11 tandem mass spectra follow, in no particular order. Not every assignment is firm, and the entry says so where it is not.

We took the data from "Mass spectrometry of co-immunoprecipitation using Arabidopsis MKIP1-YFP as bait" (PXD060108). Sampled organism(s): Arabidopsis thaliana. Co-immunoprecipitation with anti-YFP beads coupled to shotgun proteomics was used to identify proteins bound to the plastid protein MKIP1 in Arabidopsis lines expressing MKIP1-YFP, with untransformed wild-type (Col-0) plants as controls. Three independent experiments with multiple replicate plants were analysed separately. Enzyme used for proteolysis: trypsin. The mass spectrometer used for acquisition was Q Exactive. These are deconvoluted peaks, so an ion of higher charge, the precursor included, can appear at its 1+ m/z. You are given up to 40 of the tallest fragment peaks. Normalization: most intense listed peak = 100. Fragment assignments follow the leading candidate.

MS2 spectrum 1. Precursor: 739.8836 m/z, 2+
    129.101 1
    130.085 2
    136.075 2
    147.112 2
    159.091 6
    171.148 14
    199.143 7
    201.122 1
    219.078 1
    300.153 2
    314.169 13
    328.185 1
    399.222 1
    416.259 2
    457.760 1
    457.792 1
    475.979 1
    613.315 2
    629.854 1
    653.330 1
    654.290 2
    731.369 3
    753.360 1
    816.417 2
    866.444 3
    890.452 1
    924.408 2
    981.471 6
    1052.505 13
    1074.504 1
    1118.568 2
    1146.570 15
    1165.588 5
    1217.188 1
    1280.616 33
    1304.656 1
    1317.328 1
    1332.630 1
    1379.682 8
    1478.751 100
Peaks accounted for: no ion series assigned
Best candidate: no confident match

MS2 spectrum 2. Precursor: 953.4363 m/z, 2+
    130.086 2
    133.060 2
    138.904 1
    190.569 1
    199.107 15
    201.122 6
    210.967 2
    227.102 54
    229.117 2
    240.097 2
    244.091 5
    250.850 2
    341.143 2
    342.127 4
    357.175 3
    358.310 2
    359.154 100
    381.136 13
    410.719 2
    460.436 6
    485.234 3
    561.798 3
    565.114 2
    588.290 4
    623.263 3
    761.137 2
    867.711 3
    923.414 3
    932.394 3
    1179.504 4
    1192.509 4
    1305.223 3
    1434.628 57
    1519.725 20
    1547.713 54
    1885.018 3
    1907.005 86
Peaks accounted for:
m/z 133.06: y1 +N
m/z 359.15: y3 +PE
m/z 1179.50: y10
m/z 229.12: b2 +DL
m/z 357.18: b3 +Q
m/z 485.23: b4 +Q
m/z 1192.51: b10
m/z 1434.63: b12 +IE
m/z 1547.71: b13 +I
m/z 244.09: y2-H2O
m/z 341.14: y3-H2O
m/z 342.13: y3-NH3
m/z 201.12: a2
m/z 1519.73: a13
m/z 199.11: internal-PE-CO
m/z 227.10: internal-PE
Best candidate: DLQQEIQEGEIEIPEN with a sodium ion in place of a proton (+21.982 Da); the site is not settled (prob. 0.90)

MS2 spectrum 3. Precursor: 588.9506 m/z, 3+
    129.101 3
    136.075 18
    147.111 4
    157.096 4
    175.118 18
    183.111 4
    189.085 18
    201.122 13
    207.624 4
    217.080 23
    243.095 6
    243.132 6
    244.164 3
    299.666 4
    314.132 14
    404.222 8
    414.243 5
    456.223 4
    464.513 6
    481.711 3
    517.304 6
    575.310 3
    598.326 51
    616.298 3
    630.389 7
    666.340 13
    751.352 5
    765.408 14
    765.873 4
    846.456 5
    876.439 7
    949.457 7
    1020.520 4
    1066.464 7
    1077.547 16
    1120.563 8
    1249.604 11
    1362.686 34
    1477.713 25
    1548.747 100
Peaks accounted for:
m/z 175.12: y1 +R
m/z 414.24: y4 +PAA
m/z 207.62: y4++
m/z 598.33: y6 +PS
m/z 299.67: y6++
m/z 1249.60: y12
m/z 1362.69: y13 +I
m/z 1477.71: y14 +D
m/z 1548.75: y15 +A
m/z 217.08: b2 +SE
m/z 1066.46: b10
m/z 616.30: y12-H2O++
m/z 765.87: y15-H2O++
m/z 189.09: a2
m/z 183.11: internal-SL-H2O
m/z 201.12: internal-SL
Best candidate: SEADIEASLQTPSPAAR, carrying a sodium ion in place of a proton (+21.982 Da) at an undetermined site (prob. 0.90)

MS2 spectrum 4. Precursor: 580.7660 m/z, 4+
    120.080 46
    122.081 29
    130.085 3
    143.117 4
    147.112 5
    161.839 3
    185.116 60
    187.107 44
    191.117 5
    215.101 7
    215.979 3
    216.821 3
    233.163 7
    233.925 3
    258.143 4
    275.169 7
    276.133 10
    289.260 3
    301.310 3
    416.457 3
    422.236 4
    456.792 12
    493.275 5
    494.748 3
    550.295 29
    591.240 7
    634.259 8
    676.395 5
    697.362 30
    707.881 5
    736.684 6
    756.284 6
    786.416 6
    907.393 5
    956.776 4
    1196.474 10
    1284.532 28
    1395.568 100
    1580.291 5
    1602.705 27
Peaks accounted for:
m/z 147.11: y1 +K
m/z 275.17: y2 +Q
m/z 422.24: y3 +F
m/z 493.28: y4 +A
m/z 550.30: y5 +G
m/z 697.36: y6 +F
m/z 1602.71: y14
m/z 215.10: b2 +DV
m/z 1196.47: b11
m/z 1395.57: b13 +AQ
m/z 130.09: y1-NH3
m/z 258.14: y2-NH3
m/z 907.39: y16-NH3++
m/z 187.11: a2
m/z 276.13: internal-FQ
m/z 120.08: imm. F
Best candidate: DVFAGIDPDLDAQVEFGAFQK, carrying a calcium ion in place of two protons (+37.947 Da) at an undetermined site (prob. 0.90)

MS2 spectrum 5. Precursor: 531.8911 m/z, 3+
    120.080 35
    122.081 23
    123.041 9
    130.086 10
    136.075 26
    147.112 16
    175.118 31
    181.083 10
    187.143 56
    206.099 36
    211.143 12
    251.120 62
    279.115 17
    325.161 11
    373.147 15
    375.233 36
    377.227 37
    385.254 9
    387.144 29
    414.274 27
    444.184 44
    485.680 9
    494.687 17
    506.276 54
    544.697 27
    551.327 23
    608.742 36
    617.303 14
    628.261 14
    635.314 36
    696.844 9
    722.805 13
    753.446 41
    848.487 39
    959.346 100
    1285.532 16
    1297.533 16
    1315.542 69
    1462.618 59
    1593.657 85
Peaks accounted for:
m/z 175.12: y1 +R
m/z 375.23: y3 +LS
m/z 506.28: y4 +M
m/z 635.31: y5 +E
m/z 494.69: y8++ +EAD(ca)
m/z 608.74: y10++ +LD
m/z 1315.54: y11 +V
m/z 1462.62: y12 +F
m/z 279.12: b2 +MF
m/z 959.35: b8
m/z 617.30: y5-H2O
m/z 485.68: y8-H2O++
m/z 1297.53: y11-H2O
m/z 722.81: y12-H2O++
m/z 251.12: a2
m/z 1593.66: precursor
m/z 120.08: imm. F
Best candidate: MFVLDEADEMLSR and a calcium ion in place of two protons (+37.947 Da), position not fixed by the fragments (prob. 0.90)

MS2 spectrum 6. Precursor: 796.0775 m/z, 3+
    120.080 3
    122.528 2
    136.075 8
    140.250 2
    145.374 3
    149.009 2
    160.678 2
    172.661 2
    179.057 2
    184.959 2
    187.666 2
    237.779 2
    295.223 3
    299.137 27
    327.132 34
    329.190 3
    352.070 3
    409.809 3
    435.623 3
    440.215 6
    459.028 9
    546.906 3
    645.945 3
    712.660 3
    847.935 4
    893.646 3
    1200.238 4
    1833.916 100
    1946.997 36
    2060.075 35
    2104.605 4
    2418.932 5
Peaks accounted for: no ion series assigned
Best candidate: no peptide assigned

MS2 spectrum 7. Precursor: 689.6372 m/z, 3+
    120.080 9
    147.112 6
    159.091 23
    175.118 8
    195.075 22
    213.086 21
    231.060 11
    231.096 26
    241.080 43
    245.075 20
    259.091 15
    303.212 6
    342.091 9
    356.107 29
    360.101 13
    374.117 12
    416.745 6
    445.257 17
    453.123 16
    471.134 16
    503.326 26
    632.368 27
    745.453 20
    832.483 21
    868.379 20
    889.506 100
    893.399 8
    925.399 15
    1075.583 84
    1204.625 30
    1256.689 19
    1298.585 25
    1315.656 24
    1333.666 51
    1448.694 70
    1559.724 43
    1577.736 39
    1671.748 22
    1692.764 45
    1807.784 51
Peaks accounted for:
m/z 147.11: y1 +K
m/z 303.21: y2 +R
m/z 503.33: y4 +SL
m/z 632.37: y5 +E
m/z 745.45: y6 +L
m/z 832.48: y7 +S
m/z 416.75: y7++
m/z 889.51: y8 +G
m/z 445.26: y8++
m/z 1075.58: y9 +W
m/z 1204.63: y10 +E
m/z 1333.67: y11 +E
m/z 1448.69: y12 +D
m/z 1577.74: y13 +E
m/z 1692.76: y14 +D
m/z 1807.78: y15 +D
m/z 259.09: b2 +EE
m/z 374.12: b3 +D
m/z 1315.66: y11-H2O
m/z 1559.72: y13-H2O
m/z 241.08: b2-H2O
m/z 356.11: b3-H2O
m/z 471.13: b4-H2O
m/z 231.10: a2
m/z 231.06: internal-DD
m/z 245.08: internal-ED
m/z 342.09: internal-EDD-H2O
m/z 360.10: internal-EDD
m/z 159.09: imm. W
Best candidate: EEDDEDEEWGSLESLRK picked at isotope +1 (prob. 0.90)

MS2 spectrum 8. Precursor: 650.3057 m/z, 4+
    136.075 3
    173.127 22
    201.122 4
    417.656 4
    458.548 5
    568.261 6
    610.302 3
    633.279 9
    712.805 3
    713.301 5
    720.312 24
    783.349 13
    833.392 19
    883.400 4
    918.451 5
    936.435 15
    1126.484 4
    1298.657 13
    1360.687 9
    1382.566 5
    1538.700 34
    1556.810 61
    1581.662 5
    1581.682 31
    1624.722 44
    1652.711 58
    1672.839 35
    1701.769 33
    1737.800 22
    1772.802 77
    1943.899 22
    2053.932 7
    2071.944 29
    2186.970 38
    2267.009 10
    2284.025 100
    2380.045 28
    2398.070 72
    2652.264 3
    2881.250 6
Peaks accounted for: no ion series assigned
Best candidate: no confident match

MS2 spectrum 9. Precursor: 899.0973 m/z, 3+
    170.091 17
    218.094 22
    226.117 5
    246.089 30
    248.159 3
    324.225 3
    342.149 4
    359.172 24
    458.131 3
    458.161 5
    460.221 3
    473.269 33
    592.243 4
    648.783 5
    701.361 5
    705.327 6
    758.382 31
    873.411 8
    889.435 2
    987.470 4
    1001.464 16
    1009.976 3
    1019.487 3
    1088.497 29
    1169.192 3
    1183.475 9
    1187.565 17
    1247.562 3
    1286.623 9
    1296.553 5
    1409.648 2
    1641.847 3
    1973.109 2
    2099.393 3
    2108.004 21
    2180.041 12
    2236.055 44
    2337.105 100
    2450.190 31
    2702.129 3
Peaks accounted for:
m/z 248.16: y2 +TK
m/z 473.27: y4 +PQ
m/z 701.36: y6 +PM
m/z 758.38: y7 +G
m/z 873.41: y8 +D
m/z 1001.46: y10 +GA
m/z 1088.50: y11 +S
m/z 1187.57: y12 +V
m/z 1286.62: y13 +V
m/z 889.44: y18++
m/z 2108.00: y21 +AQM
m/z 2236.06: y23 +GA
m/z 2337.11: y24 +T
m/z 2450.19: y25 +I
m/z 246.09: b2 +NM
m/z 359.17: b3 +I
m/z 460.22: b4 +T
m/z 1183.48: b12
m/z 1296.55: b13 +I
m/z 1409.65: b14 +L
m/z 1009.98: y20-H2O++
m/z 342.15: b3-NH3
m/z 218.09: a2
m/z 226.12: internal-PQ
Best candidate: NMITGAAQMDGAILVVSGADGPMPQTK, carrying a sodium ion in place of a proton (+21.982 Da) at an undetermined site (prob. 0.90)

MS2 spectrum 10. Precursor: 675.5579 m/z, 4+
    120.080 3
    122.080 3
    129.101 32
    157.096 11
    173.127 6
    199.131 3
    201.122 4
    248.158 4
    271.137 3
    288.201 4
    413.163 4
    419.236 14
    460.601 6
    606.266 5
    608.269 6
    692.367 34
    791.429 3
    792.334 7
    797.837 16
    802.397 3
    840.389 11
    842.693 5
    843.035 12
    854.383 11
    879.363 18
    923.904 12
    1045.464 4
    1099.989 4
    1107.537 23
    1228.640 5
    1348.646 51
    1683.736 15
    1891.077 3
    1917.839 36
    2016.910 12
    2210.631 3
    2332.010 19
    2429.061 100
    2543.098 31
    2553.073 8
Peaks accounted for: no ion series assigned
Best candidate: unknown

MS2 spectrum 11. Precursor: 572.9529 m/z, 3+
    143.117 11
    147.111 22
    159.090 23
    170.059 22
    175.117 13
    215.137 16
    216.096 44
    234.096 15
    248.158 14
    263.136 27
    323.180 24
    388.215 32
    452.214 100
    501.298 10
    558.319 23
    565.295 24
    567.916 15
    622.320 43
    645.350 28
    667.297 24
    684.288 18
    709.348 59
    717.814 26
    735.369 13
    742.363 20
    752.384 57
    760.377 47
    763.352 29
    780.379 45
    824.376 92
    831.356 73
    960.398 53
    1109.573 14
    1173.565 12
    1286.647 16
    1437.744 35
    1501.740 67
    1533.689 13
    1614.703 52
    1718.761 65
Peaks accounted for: no ion series assigned
Best candidate: none found